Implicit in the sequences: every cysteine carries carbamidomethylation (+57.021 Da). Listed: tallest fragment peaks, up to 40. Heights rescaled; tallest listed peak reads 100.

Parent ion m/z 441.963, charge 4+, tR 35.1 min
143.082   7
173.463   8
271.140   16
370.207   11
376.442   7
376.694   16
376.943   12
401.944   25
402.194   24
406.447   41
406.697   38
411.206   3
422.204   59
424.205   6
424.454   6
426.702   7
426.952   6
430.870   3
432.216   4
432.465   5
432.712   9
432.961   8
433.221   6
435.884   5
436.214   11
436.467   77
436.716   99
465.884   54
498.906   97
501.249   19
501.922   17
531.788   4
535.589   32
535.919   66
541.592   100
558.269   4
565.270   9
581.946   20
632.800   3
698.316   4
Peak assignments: y11++ 632.800 | y11+++ 422.204 | y12++ +M 698.316 | y12+++ 465.884 | y13+++ +V 498.906 | y14+++ +Q 541.592 | y14++++ 406.447 | y15+++ +A 565.270 | y15++++ 424.205 | b2 +AA 143.082 | b3 +Q 271.140 | b4 +V 370.207 | b5 +M 501.249 | b6 +G 558.269 | y14++++ isotope 406.697 | y15++++ isotope 424.454
Ranking: {"AAQVMGPPDRCQHAAR": "fairly high, 85%"}
PTMs: only the fixed ones; Theoretical neutral mass: 1763.8308 Da; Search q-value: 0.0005; Protein's organism: Mus musculus; Measured neutral mass: 1763.823 Da; Order not shown by the fragments: P7-R16

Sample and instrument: The biological material was derived from Mus musculus. Sample conditions: run type: fraction series; strain: C57BL/6; material: hippocampus; extract: synaptosome fraction; treatment: DSSO cross-linking; fraction: SCX fraction 19. Enzyme used for proteolysis: trypsin. Mass spectrometer LTQ Orbitrap Elite, fragmentation CID.